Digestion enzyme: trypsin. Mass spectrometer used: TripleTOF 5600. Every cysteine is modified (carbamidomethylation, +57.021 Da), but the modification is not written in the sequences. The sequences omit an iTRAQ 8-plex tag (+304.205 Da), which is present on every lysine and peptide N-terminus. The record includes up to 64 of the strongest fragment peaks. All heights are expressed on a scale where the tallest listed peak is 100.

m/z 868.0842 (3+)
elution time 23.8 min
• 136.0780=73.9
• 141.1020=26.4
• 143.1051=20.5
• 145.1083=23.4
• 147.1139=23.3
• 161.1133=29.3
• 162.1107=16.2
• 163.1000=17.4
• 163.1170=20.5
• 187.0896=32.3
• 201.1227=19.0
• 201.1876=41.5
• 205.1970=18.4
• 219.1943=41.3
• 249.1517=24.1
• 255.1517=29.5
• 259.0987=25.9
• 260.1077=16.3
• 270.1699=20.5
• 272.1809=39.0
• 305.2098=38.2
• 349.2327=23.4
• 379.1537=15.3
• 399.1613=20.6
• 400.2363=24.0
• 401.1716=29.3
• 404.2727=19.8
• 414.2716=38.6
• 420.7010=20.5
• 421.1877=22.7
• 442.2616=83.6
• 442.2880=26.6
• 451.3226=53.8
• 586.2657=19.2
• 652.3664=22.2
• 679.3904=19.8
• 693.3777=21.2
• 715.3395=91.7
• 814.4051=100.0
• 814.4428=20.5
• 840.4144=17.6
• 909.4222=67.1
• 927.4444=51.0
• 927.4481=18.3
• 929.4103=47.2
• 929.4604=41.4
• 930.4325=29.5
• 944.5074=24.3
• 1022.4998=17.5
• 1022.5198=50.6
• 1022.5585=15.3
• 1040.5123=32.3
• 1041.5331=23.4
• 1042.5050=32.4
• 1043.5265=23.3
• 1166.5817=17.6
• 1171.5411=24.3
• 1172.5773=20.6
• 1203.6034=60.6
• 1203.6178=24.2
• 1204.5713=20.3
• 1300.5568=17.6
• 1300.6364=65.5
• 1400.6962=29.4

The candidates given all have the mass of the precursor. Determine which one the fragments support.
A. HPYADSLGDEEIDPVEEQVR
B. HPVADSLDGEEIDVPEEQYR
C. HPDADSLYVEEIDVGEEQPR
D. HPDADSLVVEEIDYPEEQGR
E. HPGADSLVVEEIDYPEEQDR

C
b and y ion matches: 2 for A, 1 for B, 10 for C, 5 for D and 1 for E.

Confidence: 99%
Matched peaks: immonium Y = 136.0780, b(2)++ = 270.1699, y(3)+ = 400.2363, a(1)+ = 414.2716, y(6)+ = 715.3395, y(7)+ = 814.4051, b(5)+ = 840.4144, b(6)-H2O+ = 909.4222, b(6)+ = 927.4481, y(16)-H2O++ = 930.4325, b(7)-H2O+ = 1022.5198, b(7)+ = 1040.5123, y(9)+ = 1042.5050, y(10)+ = 1171.5411, b(8)+ = 1203.6034